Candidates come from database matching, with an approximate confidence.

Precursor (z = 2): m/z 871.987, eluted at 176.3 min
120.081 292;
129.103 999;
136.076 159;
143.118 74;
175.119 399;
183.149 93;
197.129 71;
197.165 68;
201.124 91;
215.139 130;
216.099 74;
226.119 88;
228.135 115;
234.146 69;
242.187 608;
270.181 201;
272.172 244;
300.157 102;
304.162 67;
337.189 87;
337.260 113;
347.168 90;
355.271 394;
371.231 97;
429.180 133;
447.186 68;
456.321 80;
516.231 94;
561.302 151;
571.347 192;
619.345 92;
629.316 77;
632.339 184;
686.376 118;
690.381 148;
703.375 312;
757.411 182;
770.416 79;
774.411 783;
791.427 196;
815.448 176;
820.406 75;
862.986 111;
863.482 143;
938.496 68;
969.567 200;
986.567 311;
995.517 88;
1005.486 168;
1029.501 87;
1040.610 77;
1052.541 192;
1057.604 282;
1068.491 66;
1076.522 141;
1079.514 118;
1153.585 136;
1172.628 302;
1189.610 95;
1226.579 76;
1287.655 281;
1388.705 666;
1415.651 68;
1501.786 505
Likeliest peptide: LKITDDALVAAATLGDR
Probability: 99%
Modified residues: none | Elemental formula: C75H131N21O26 | Calculated monoisotopic mass: 1741.9574 Da | Intensity explained: 58% | Backbone bonds with an ion: 13 of 16 | Neutral mass: 1741.959 Da | Order taken from the database: L8-V9, T13-L14, G15-D16
Assignments:
120.081 292 ?;
129.103 999 ?;
136.076 159 ?;
143.118 74 ?;
175.119 399 y1;
183.149 93 ?;
197.129 71 int. IT-H2O;
197.165 68 ?;
201.124 91 ?;
215.139 130 int. IT;
216.099 74 ?;
226.119 88 ?;
228.135 115 ?;
234.146 69 ?;
242.187 608 b2;
270.181 201 ?;
272.172 244 ?;
300.157 102 int. DAL;
304.162 67 ?;
337.189 87 ?;
337.260 113 b3-H2O;
347.168 90 y3;
355.271 394 b3;
371.231 97 ?;
429.180 133 ?;
447.186 68 ?;
456.321 80 b4;
516.231 94 ?;
561.302 151 y5;
571.347 192 b5;
619.345 92 ?;
629.316 77 ?;
632.339 184 y6;
686.376 118 b6;
690.381 148 ?;
703.375 312 y7;
757.411 182 b7;
770.416 79 ?;
774.411 783 y8;
791.427 196 ?;
815.448 176 y16^2;
820.406 75 ?;
862.986 111 parent-H2O^2;
863.482 143 parent-NH3^2;
938.496 68 ?;
969.567 200 b9;
986.567 311 y10;
995.517 88 ?;
1005.486 168 ?;
1029.501 87 ?;
1040.610 77 b10;
1052.541 192 ?;
1057.604 282 y11;
1068.491 66 ?;
1076.522 141 ?;
1079.514 118 ?;
1153.585 136 ?;
1172.628 302 y12;
1189.610 95 ?;
1226.579 76 ?;
1287.655 281 y13;
1388.705 666 y14;
1415.651 68 ?;
1501.786 505 y15

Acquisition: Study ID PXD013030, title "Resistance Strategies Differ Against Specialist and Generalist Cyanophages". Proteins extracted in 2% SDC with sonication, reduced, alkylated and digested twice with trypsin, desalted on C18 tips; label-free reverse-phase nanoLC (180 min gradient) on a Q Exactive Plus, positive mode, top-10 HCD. Recorded for this sample: organism: Synechococcus; treatment: cyanophage infection. The proteins were cleaved with trypsin. Which fragmentation method? HCD.